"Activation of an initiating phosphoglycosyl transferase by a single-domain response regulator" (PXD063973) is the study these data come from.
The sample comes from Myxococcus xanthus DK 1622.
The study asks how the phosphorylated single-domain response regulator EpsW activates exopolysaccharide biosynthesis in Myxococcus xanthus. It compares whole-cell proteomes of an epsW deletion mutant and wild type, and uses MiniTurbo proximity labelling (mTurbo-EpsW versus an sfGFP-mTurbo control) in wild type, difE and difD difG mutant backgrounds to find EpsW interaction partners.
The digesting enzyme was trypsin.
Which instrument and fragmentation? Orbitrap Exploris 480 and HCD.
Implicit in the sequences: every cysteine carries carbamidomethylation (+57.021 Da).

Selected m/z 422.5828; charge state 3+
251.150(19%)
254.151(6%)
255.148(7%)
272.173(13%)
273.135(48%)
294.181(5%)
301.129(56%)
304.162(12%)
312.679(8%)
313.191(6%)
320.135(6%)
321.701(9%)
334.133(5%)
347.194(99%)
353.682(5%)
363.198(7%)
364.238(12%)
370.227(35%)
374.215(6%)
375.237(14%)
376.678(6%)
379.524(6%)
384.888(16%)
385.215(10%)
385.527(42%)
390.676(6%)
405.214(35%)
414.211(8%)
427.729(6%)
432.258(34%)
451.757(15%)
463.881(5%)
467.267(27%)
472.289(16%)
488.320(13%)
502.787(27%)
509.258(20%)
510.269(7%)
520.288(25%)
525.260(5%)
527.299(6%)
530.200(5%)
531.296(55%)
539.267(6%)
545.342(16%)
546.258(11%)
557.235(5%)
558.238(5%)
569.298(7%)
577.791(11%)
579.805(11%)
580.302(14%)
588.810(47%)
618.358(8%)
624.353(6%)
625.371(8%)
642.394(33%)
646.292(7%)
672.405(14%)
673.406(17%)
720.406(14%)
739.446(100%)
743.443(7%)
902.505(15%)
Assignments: 304.162 = y2 +ER | 432.258 = y3 +K | 545.342 = y4 +L | 642.394 = y5 +P | 321.701 = y5++ | 739.446 = y6 +P | 370.227 = y6++ | 902.505 = y7 +Y | 451.757 = y7++ | 520.288 = y8++ +H | 347.194 = y8+++ | 384.888 = y9+++ +I | 364.238 = b3 +LIH | 527.299 = b4 +Y | 624.353 = b5 +P | 312.679 = b5++ | 625.371 = y5-NH3 | 313.191 = y5-NH3++ | 255.148 = b4-H2O++ | 414.211 = IHY internal
Top candidate: LIHYPPLKER, 99%
Monoisotopic mass: 1264.7292 Da
Mass error: -2.1 ppm
Bond coverage: 8 of 9
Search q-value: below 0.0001
Protein match: 2-oxoglutarate-dependent ethylene/succinate-forming enzyme (MXAN_1466, Q1DCA0)
Residues: 179-188
Protein's organism: Myxococcus xanthus
Order not fixed by the main ion series: E9-R10